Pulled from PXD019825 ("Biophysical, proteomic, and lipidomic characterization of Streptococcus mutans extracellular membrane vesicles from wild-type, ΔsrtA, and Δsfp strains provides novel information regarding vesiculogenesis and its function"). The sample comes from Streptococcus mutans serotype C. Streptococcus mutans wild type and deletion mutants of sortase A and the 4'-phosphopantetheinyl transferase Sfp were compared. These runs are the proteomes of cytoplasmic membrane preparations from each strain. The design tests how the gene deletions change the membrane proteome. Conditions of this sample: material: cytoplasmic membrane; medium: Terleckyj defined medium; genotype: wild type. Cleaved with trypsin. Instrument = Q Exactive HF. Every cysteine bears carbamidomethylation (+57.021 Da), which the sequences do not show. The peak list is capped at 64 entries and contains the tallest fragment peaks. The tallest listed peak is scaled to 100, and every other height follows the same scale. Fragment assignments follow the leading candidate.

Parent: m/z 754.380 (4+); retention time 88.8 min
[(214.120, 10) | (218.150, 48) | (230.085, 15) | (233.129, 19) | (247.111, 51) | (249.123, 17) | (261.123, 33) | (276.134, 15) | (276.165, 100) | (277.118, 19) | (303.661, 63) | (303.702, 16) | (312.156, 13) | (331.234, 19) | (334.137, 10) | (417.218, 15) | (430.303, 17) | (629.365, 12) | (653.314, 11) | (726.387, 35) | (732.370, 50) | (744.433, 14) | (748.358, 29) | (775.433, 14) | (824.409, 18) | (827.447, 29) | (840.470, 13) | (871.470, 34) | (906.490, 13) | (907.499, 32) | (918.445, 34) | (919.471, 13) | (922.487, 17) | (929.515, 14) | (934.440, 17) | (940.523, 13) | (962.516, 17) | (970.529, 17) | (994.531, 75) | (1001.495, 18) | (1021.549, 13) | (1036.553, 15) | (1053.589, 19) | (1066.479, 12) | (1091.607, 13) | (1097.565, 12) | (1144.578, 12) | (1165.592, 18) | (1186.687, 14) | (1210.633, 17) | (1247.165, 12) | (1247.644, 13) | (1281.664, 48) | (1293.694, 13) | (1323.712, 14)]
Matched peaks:
218.150: y2+
331.234: y3+
430.303: y4+
1036.553: y9+
1165.592: y10+
1293.694: y11+
906.490: y16++
970.529: y17++
1144.578: y20++
247.111: b2+
Sequence: VM(ox)FEGFSNFQAFATKKEEYTNVVIAK
Estimated probability: 0.90
Modified residues: oxidation on M2; Elemental formula: C139H208N32O41S; Share of listed intensity explained: 18%; Backbone bonds with an ion: 10 of 25; Precursor neutral mass: 3013.491 Da